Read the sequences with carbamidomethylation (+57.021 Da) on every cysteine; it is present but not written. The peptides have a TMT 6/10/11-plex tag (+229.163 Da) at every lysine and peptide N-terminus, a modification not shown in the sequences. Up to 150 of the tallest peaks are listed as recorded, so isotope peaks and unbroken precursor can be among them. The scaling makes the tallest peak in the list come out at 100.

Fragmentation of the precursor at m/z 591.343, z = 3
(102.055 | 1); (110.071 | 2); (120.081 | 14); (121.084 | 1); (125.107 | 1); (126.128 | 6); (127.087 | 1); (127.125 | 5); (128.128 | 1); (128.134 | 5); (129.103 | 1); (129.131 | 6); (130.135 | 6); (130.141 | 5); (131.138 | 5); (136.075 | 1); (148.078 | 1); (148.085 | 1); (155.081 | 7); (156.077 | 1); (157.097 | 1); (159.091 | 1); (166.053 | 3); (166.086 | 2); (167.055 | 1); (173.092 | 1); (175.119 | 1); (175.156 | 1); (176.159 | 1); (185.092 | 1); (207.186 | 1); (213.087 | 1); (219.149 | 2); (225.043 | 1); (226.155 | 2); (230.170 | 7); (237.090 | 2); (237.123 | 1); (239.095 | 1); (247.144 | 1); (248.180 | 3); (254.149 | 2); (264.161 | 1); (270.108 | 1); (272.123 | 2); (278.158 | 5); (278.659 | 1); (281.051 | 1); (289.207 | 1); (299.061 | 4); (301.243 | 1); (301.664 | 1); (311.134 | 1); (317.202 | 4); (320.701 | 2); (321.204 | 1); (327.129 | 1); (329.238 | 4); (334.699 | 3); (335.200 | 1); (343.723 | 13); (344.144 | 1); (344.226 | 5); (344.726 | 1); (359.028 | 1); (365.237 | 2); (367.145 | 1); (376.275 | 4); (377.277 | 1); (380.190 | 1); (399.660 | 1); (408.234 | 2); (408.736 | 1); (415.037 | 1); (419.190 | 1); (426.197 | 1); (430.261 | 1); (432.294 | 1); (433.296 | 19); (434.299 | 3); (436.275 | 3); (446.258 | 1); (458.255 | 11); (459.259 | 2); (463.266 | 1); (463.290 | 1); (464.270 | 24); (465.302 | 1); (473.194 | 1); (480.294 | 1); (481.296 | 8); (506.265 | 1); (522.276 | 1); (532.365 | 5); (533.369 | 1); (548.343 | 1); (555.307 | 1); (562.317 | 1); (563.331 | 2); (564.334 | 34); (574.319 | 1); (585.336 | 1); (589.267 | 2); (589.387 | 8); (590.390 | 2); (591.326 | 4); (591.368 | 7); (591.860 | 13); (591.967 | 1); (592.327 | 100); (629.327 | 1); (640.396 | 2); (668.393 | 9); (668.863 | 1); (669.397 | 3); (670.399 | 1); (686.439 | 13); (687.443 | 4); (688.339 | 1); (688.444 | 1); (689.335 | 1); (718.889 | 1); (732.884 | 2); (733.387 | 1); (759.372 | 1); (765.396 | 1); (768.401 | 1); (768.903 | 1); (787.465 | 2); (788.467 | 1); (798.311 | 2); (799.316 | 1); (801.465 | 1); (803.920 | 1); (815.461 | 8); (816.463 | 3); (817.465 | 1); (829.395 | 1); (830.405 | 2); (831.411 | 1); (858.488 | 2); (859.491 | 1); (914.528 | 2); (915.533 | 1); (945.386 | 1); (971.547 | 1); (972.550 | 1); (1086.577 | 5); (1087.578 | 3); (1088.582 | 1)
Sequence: NNPLFVGDPGVGK
Probability: 99%
Monoisotopic mass: 1771.0034 Da; Cleavages seen: 11 of 12; Protein: ATP-dependent Clp protease ATP-binding subunit ClpA (clpA, A0A6P1ZJ79); Residues: 209-221; Protein's organism: Oceanidesulfovibrio marinus; Residues the ladder does not order: N1-N2
Peak annotations: y1 (376.28), y2 (433.30), y3 (532.37), y4 (589.39), y5 (686.44), y5(2+) (343.72), y6 (801.47), y7 (858.49), b2 (458.26), b3 (555.31), b4 (668.39), b5 (815.46), b6 (914.53), b7 (971.55), b8 (1086.58), a2 (430.26), a4 (640.40), a5 (787.47), precursor-18(3+) (585.34), int PGV (254.15), int GDP (270.11), int VGD (272.12), int GDPG (327.13), int FVGD (419.19), int PLFVGD (629.33), Imm-F (120.08), intact tag (230.17), reporter (126.13), reporter (127.13), reporter (128.13), reporter (128.13), reporter (129.13), reporter (130.14), reporter (130.14), reporter (131.14), Imm-F M+1 (121.08), y5(2+) M+1 (344.23), y5(2+) M+2 (344.73), y1 M+1 (377.28), y2 M+1 (434.30), b2 M+1 (459.26), y3 M+1 (533.37), y4 M+1 (590.39), b4 M+1 (669.40), b4 M+2 (670.40), y5 M+1 (687.44), y5 M+2 (688.44), a5 M+1 (788.47), b5 M+1 (816.46), b5 M+2 (817.47), y7 M+1 (859.49), b6 M+1 (915.53), b7 M+1 (972.55), b8 M+1 (1087.58), b8 M+2 (1088.58)

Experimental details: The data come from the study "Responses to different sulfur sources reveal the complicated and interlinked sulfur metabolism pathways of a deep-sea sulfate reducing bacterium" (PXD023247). Species of origin: Oceanidesulfovibrio marinus. Conditions of this sample: run type: fraction series; strain: CS1; material: cells. The peptides result from digestion with trypsin. Instrument: Q Exactive Plus, HCD.